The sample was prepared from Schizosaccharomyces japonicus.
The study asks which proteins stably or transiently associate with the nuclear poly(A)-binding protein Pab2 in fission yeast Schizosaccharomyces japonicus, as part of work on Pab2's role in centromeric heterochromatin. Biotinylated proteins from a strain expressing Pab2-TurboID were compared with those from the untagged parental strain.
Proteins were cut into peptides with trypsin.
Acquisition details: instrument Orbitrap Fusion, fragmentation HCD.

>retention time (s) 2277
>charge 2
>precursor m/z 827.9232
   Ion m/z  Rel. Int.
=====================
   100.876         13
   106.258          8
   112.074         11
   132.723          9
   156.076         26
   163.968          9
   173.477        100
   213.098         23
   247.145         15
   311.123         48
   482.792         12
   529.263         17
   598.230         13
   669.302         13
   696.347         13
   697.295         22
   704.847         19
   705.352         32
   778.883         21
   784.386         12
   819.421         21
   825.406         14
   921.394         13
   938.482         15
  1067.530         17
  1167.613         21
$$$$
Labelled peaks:
| m/z | ion |
|---|---|
| 156.076 | y1 |
| 213.098 | y2 |
| 669.302 | y6 |
| 825.406 | y7 |
| 938.482 | y8 |
| 1067.530 | y9 |
| 704.847 | y12++ |
| 247.145 | b2 |
| 696.347 | y12-NH3++ |
| 819.421 | precursor-NH3++ |
| 705.352 | y12++ M+1 |
ID: VFNQVEIRPEMVGH
Estimated confidence: almost certain, 99%
Monoisotopic mass: 1653.8297 Da | Matched intensity: 39% | Cleavages seen: 7 of 13